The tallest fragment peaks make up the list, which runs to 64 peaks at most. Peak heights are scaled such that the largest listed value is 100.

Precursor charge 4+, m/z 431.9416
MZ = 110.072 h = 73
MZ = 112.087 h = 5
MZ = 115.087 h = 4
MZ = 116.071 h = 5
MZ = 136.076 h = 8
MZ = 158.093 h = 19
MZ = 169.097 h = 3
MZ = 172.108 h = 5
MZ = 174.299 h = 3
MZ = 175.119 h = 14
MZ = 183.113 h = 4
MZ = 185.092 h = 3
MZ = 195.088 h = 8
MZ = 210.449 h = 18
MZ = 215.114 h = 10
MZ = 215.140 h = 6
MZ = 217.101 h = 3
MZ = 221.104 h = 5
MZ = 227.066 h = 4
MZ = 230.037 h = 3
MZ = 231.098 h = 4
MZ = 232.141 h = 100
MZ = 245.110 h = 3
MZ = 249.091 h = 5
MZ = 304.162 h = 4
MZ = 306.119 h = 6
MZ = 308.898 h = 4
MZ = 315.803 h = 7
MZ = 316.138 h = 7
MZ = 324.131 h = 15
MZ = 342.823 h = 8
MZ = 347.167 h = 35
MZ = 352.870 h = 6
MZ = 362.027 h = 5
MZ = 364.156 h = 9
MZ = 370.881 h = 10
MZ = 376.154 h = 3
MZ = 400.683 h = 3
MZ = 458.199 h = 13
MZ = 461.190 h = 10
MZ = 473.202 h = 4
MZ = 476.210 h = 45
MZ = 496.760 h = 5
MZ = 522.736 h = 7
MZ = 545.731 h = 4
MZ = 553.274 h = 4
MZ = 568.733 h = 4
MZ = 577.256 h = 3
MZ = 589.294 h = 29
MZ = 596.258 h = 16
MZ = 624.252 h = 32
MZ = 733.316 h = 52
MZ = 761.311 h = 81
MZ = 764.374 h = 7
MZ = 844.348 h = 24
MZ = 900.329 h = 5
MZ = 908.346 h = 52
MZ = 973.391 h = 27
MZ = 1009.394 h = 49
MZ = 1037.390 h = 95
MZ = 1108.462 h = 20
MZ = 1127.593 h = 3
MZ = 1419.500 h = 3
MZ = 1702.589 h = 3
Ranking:
#1 HGEHYHM(+15.99)EVLEDGR, 90%
#2 HGEHYH(+15.99)MEVLEDGR, 5%
The fragments leave the site open.
Elemental formula: C72H105N23O25S
Calculated monoisotopic mass: 1723.7373 Da
Matched intensity: 80%
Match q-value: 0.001
Order not shown by the fragments: H1-G2
Explained peaks under the best match:
MZ = 110.072 h = 73 assignment = imm H
MZ = 112.087 h = 5 assignment = imm R-NH3
MZ = 115.087 h = 4 assignment = unknown
MZ = 116.071 h = 5 assignment = unknown
MZ = 136.076 h = 8 assignment = imm Y
MZ = 158.093 h = 19 assignment = y1-NH3+
MZ = 169.097 h = 3 assignment = unknown
MZ = 172.108 h = 5 assignment = unknown
MZ = 174.299 h = 3 assignment = unknown
MZ = 175.119 h = 14 assignment = y1+
MZ = 183.113 h = 4 assignment = unknown
MZ = 185.092 h = 3 assignment = unknown
MZ = 195.088 h = 8 assignment = b2+
MZ = 210.449 h = 18 assignment = unknown
MZ = 215.114 h = 10 assignment = y2-NH3+
MZ = 215.140 h = 6 assignment = unknown
MZ = 217.101 h = 3 assignment = unknown
MZ = 221.104 h = 5 assignment = unknown
MZ = 227.066 h = 4 assignment = unknown
MZ = 230.037 h = 3 assignment = unknown
MZ = 231.098 h = 4 assignment = b4++
MZ = 232.141 h = 100 assignment = y2+
MZ = 245.110 h = 3 assignment = unknown
MZ = 249.091 h = 5 assignment = unknown
MZ = 304.162 h = 4 assignment = unknown
MZ = 306.119 h = 6 assignment = b3-H2O+
MZ = 308.898 h = 4 assignment = unknown
MZ = 315.803 h = 7 assignment = unknown
MZ = 316.138 h = 7 assignment = unknown
MZ = 324.131 h = 15 assignment = b3+
MZ = 342.823 h = 8 assignment = unknown
MZ = 347.167 h = 35 assignment = y3+
MZ = 352.870 h = 6 assignment = unknown
MZ = 362.027 h = 5 assignment = unknown
MZ = 364.156 h = 9 assignment = unknown
MZ = 370.881 h = 10 assignment = unknown
MZ = 376.154 h = 3 assignment = M(+15.99)EV internal
MZ = 400.683 h = 3 assignment = unknown
MZ = 458.199 h = 13 assignment = y4-H2O+
MZ = 461.190 h = 10 assignment = b4+
MZ = 473.202 h = 4 assignment = unknown
MZ = 476.210 h = 45 assignment = y4+
MZ = 496.760 h = 5 assignment = unknown
MZ = 522.736 h = 7 assignment = unknown
MZ = 545.731 h = 4 assignment = unknown
MZ = 553.274 h = 4 assignment = unknown
MZ = 568.733 h = 4 assignment = b9++
MZ = 577.256 h = 3 assignment = unknown
MZ = 589.294 h = 29 assignment = y5+
MZ = 596.258 h = 16 assignment = a5+
MZ = 624.252 h = 32 assignment = b5+
MZ = 733.316 h = 52 assignment = a6+
MZ = 761.311 h = 81 assignment = b6+
MZ = 764.374 h = 7 assignment = unknown
MZ = 844.348 h = 24 assignment = b7-CH4SO+
MZ = 900.329 h = 5 assignment = unknown
MZ = 908.346 h = 52 assignment = b7+
MZ = 973.391 h = 27 assignment = b8-CH4SO+
MZ = 1009.394 h = 49 assignment = a8+
MZ = 1037.390 h = 95 assignment = b8+
MZ = 1108.462 h = 20 assignment = unknown
MZ = 1127.593 h = 3 assignment = unknown
MZ = 1419.500 h = 3 assignment = unknown
MZ = 1702.589 h = 3 assignment = unknown

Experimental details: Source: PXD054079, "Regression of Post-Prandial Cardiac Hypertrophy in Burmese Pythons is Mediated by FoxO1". The analysed material came from Python bivittatus. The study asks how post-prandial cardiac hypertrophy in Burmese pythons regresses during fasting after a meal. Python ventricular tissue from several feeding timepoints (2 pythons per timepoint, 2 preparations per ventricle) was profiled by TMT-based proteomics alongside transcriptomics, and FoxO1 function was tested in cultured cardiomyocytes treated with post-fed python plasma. Conditions of this sample: material: heart ventricle tissue; mixed: pooled feeding timepoints (TMT multiplex). Proteins were subjected to digestion with trypsin. The data come from Q Exactive HF-X. Where isotope peaks gave a fragment's charge, it was converted to its singly charged m/z.